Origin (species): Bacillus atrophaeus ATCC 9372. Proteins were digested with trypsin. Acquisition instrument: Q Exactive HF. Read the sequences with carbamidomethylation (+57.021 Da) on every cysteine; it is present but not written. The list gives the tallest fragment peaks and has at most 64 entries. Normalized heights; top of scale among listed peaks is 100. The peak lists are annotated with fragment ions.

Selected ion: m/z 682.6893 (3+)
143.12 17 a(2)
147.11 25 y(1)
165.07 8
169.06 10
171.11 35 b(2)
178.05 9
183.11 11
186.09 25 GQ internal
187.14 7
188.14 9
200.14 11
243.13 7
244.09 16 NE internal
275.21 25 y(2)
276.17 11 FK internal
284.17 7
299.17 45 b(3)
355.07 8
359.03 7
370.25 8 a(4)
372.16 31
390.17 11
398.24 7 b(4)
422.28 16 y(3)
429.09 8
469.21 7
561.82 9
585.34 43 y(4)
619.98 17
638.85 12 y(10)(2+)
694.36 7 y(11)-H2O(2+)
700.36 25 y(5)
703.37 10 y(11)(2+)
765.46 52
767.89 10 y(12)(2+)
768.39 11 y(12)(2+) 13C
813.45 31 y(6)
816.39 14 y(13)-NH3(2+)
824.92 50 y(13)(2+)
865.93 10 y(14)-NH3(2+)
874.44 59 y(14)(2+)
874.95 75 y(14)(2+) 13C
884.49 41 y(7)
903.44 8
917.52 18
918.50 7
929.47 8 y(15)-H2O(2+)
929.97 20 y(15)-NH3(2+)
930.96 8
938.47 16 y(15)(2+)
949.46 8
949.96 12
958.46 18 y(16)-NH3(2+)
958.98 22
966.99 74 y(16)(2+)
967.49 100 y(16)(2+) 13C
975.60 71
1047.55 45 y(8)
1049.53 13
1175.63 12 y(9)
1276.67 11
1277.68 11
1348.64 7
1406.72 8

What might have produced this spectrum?
1. LGQVNEETKYALDYFKK: high